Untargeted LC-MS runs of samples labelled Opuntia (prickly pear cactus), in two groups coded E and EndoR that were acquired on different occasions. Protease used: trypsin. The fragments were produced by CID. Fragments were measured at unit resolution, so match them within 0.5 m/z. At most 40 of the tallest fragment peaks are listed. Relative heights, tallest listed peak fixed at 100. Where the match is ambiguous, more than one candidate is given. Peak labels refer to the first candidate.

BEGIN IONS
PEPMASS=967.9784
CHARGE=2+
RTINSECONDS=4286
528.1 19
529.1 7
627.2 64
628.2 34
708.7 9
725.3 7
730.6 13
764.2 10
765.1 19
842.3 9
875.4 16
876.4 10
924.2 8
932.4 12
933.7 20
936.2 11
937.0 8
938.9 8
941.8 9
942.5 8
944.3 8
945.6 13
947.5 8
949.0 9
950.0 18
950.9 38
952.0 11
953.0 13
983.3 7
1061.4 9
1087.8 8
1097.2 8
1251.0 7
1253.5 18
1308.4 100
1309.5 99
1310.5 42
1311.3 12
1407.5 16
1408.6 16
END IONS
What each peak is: b5 = 528.1; y12 13C = 1408.6; y12 = 1407.5; y16^2+ = 932.4; a9 = 924.2; b5 13C = 529.1; y8 = 983.3
Peptide: ADIEVIPVDYVNTAMER (prob. 0.90)
Calculated monoisotopic mass: 1933.9455 Da
Explained intensity: 11%
Bonds covered: 3 of 16
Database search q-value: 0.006
Observed mass: 1933.942 Da
Stretches of unproven order: D2-V5, I6-D9, Y10-R17